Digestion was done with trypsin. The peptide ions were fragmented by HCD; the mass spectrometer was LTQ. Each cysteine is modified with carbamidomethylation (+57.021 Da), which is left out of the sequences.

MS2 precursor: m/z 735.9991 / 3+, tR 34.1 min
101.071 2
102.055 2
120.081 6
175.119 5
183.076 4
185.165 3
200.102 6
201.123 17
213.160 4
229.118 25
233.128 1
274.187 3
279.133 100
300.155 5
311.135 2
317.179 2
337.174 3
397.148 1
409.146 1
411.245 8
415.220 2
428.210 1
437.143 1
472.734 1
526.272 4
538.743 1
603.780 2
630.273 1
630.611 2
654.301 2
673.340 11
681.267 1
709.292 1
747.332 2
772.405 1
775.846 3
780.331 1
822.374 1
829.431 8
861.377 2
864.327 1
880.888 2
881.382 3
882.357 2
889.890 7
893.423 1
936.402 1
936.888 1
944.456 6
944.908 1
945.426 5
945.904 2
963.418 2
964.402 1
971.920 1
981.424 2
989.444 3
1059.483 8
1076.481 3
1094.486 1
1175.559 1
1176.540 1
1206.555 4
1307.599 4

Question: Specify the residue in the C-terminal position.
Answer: Arginine, written R.

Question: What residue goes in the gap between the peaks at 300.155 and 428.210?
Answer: Subtraction gives 128.055, which matches the residue mass of glutamine (Q) (128.059).

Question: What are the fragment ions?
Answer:
mz,ion
175.119,y1 +R
274.187,y2 +V
411.245,y3 +H
526.272,y4 +D
673.340,y5 +F
337.174,y5++
772.405,y6 +V
829.431,y7 +G
415.220,y7++
944.456,y8 +D
472.734,y8++
1059.483,y9 +D
1206.555,y10 +F
603.780,y10++
1307.599,y11 +T
654.301,y11++
747.332,y13++ +GE
775.846,y14++ +G
861.377,y16++ +GN
889.890,y17++ +G
989.444,y19++ +AQ
229.118,b2 +VE
300.155,b3 +A
428.210,b4 +Q
880.888,y17-H2O++
944.908,y18-H2O++
882.357,b10-NH3
201.123,a2
200.102,int AQ
101.071,imm(Q)
102.055,imm(E)
120.081,imm(F)
881.382,y17-H2O++ isotope

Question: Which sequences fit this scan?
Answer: VEAQGGNGGETFDDGVFDHVR [99%]

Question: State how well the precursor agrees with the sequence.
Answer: Expected m/z 735.9980; deviation +1.4 ppm.

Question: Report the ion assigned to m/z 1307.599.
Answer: The ion y11 accounts for m/z 1307.599: the last 11 residues (TFDDGVFDHVR), charge 1+.

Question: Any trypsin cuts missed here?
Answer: There are none.

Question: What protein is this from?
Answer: Myrosinase-binding protein 1 (MBP1, O65187), residues 160 to 180 (shared; other genes: 1).